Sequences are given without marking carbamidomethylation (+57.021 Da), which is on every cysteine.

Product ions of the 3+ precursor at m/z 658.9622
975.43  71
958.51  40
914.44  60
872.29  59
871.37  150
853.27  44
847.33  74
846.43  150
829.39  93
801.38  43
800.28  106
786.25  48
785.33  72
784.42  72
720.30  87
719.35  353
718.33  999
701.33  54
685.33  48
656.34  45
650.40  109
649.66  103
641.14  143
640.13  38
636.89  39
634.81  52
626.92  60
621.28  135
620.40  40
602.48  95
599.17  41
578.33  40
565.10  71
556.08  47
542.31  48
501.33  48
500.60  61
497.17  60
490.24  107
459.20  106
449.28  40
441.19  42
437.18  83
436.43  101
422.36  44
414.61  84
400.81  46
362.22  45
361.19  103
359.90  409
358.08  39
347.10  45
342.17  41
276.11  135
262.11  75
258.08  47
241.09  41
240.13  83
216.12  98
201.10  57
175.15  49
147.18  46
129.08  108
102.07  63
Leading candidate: SQKDPEDAEEQPMEVSR
Estimated confidence: 99%
PTMs: none
Bonds covered: 13 of 16
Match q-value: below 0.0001
Protein: Condensin-2 complex subunit H2 (Ncaph2, Q8BSP2)
Residues: 216-232
Species: Mus musculus
Observed mass: 1973.865 Da
Peaks accounted for:
975.43  71 y8+
958.51  40 none
914.44  60 none
872.29  59 b8+ isotope
871.37  150 b8+
853.27  44 none
847.33  74 y7+ isotope
846.43  150 y7+
829.39  93 y7-NH3+
801.38  43 b7+ isotope
800.28  106 b7+
786.25  48 none
785.33  72 none
784.42  72 none
720.30  87 none
719.35  353 y6+ isotope
718.33  999 y6+
701.33  54 none
685.33  48 b6+
656.34  45 none
650.40  109 none
649.66  103 none
641.14  143 none
640.13  38 none
636.89  39 none
634.81  52 none
626.92  60 none
621.28  135 y5+
620.40  40 none
602.48  95 none
599.17  41 none
578.33  40 none
565.10  71 none
556.08  47 none
542.31  48 none
501.33  48 none
500.60  61 none
497.17  60 none
490.24  107 y4+
459.20  106 b4+
449.28  40 none
441.19  42 b4-H2O+
437.18  83 none
436.43  101 b8++
422.36  44 none
414.61  84 none
400.81  46 none
362.22  45 none
361.19  103 y3+
359.90  409 y6++
358.08  39 none
347.10  45 none
342.17  41 none
276.11  135 none
262.11  75 y2+
258.08  47 none
241.09  41 none
240.13  83 none
216.12  98 b2+
201.10  57 none
175.15  49 y1+
147.18  46 none
129.08  108 none
102.07  63 none

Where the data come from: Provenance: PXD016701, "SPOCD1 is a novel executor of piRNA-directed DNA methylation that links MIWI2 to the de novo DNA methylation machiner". In terms of species, the sample is from Mus musculus. Recorded for this sample: material: foetal testis; time: embryonic day 16.5; genotype: wild type; treatment: benzonase; extract: anti-HA immunoprecipitation. For digestion, trypsin was used. Recorded with HCD fragmentation (instrument: Orbitrap Fusion Lumos). Fragment m/z values are accurate only to about 0.5.